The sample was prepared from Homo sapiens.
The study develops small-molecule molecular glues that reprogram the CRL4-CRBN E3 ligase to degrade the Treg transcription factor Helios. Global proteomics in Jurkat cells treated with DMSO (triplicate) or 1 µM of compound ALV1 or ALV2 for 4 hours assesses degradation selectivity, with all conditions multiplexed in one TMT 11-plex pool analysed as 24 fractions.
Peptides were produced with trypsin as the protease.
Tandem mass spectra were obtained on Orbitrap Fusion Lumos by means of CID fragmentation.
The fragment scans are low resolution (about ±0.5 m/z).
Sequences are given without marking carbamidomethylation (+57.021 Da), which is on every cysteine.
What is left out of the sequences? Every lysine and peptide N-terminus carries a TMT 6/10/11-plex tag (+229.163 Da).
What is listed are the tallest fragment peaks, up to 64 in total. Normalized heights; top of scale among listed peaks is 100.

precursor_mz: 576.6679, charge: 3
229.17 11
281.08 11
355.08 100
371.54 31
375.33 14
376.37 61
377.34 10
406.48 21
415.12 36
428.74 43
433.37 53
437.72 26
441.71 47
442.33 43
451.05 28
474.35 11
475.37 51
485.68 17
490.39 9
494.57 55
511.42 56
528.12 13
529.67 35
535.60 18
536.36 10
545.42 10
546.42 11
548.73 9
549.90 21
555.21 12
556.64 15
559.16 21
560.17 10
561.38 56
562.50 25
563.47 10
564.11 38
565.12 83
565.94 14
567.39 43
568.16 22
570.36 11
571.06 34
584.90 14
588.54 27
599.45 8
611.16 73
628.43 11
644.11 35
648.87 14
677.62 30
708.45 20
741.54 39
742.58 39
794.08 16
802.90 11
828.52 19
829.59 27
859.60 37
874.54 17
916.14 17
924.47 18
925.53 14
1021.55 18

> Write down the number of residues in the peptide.
15 residues in total.

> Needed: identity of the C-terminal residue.
Arginine (R).

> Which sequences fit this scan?
QGLAETASPVAVSLR 0.99

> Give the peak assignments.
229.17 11 [unassigned]
281.08 11 [unassigned]
355.08 100 [unassigned]
371.54 31 [y7^2]
375.33 14 [y3]
376.37 61 [unassigned]
377.34 10 [unassigned]
406.48 21 [unassigned]
415.12 36 [b2 or y8^2]
428.74 43 [unassigned]
433.37 53 [unassigned]
437.72 26 [unassigned]
441.71 47 [unassigned]
442.33 43 [unassigned]
451.05 28 [b7^2]
474.35 11 [y4]
475.37 51 [unassigned]
485.68 17 [unassigned]
490.39 9 [unassigned]
494.57 55 [b8^2]
511.42 56 [unassigned]
528.12 13 [b3 or y5-NH3]
529.67 35 [unassigned]
535.60 18 [unassigned]
536.36 10 [unassigned]
545.42 10 [y5]
546.42 11 [unassigned]
548.73 9 [unassigned]
549.90 21 [unassigned]
555.21 12 [unassigned]
556.64 15 [unassigned]
559.16 21 [unassigned]
560.17 10 [unassigned]
561.38 56 [unassigned]
562.50 25 [unassigned]
563.47 10 [unassigned]
564.11 38 [unassigned]
565.12 83 [y11^2]
565.94 14 [unassigned]
567.39 43 [unassigned]
568.16 22 [unassigned]
570.36 11 [unassigned]
571.06 34 [unassigned]
584.90 14 [unassigned]
588.54 27 [unassigned]
599.45 8 [b4]
611.16 73 [unassigned]
628.43 11 [unassigned]
644.11 35 [y6]
648.87 14 [unassigned]
677.62 30 [unassigned]
708.45 20 [unassigned]
741.54 39 [y7]
742.58 39 [unassigned]
794.08 16 [unassigned]
802.90 11 [unassigned]
828.52 19 [y8]
829.59 27 [unassigned]
859.60 37 [unassigned]
874.54 17 [unassigned]
916.14 17 [unassigned]
924.47 18 [unassigned]
925.53 14 [unassigned]
1021.55 18 [unassigned]

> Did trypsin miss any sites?
Count: 0.

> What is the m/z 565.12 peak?
The peak at m/z 565.12 belongs to y11^2, i.e. the last 11 residues (ETASPVAVSLR), charge 2+.

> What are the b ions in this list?
b4, b7 and b8.

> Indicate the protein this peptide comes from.
Pericentriolar material 1 protein (PCM1, Q15154), residues 854 to 868.